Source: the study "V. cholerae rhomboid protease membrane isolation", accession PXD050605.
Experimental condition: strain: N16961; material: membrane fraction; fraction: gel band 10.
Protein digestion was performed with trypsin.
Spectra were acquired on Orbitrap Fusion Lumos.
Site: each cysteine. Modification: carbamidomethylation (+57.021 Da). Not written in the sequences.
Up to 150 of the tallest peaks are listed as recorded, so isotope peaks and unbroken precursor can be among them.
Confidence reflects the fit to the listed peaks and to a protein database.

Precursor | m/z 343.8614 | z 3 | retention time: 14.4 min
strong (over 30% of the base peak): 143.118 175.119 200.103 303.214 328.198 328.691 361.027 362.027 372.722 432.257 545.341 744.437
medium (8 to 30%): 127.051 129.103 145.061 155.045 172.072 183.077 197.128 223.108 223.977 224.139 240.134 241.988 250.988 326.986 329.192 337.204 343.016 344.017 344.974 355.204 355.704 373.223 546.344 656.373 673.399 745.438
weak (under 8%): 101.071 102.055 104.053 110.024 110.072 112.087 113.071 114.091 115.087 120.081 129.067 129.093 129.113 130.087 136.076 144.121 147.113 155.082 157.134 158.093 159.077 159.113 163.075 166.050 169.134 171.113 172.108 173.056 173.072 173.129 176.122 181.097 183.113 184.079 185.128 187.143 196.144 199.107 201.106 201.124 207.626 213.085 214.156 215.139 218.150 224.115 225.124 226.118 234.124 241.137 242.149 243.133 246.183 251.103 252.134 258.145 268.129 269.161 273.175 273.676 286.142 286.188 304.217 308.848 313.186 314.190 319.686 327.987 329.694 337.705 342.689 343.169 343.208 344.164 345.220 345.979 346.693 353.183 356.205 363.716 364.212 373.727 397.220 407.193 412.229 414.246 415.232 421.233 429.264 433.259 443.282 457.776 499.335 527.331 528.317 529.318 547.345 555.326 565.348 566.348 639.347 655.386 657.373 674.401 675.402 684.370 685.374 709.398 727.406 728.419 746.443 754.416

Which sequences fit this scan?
{"DGIAQLEKR": "99%"}

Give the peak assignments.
[(101.07, "immonium Q"), (102.06, "immonium E"), (112.09, "immonium R-17"), (129.11, "immonium R"), (143.12, "internal GI-28"), (144.12, "internal GI-28+i"), (145.06, "a2"), (155.05, "b2-18"), (157.13, "internal IA-28"), (158.09, "y1-17"), (171.11, "internal GI"), (172.11, "internal AQ-28"), (173.06, "b2"), (175.12, "y1"), (176.12, "y1+i"), (185.13, "internal IA"), (200.10, "internal AQ"), (201.11, "internal AQ+i"), (207.63, "y3-18^2"), (214.16, "internal QL-28"), (215.14, "internal LE-28"), (225.12, "internal LE-18"), (242.15, "internal QL"), (243.13, "internal LE"), (258.15, "a3"), (268.13, "b3-18"), (273.18, "y4^2"), (273.68, "y4^2+i"), (286.14, "b3"), (286.19, "y2-17"), (303.21, "y2"), (304.22, "y2+i"), (313.19, "internal IAQ"), (314.19, "internal IAQ+i"), (328.20, "y5-18^2"), (328.69, "y5-17^2"), (329.19, "y5-17^2+i"), (329.69, "y5-17^2+2i"), (337.20, "y5^2"), (337.71, "y5^2+i"), (363.72, "y6-18^2"), (364.21, "y6-17^2"), (372.72, "y6^2"), (373.22, "y6^2+i"), (373.73, "y6^2+2i"), (414.25, "y3-18"), (415.23, "y3-17"), (429.26, "y7^2"), (432.26, "y3"), (433.26, "y3+i"), (457.78, "y8^2"), (527.33, "y4-18"), (528.32, "y4-17"), (529.32, "y4-17+i"), (545.34, "y4"), (546.34, "y4+i"), (547.35, "y4+2i"), (655.39, "y5-18"), (656.37, "y5-17"), (657.37, "y5-17+i"), (673.40, "y5"), (674.40, "y5+i"), (675.40, "y5+2i"), (727.41, "y6-17"), (744.44, "y6"), (745.44, "y6+i"), (746.44, "y6+2i")]

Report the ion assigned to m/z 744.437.
Identity of m/z 744.437: y6 - the last 6 residues (AQLEKR), charge 1+.

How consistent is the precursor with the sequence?
The calculated value is m/z 343.8611, and the resulting error is +0.9 ppm.

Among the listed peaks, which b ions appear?
b2 and b3.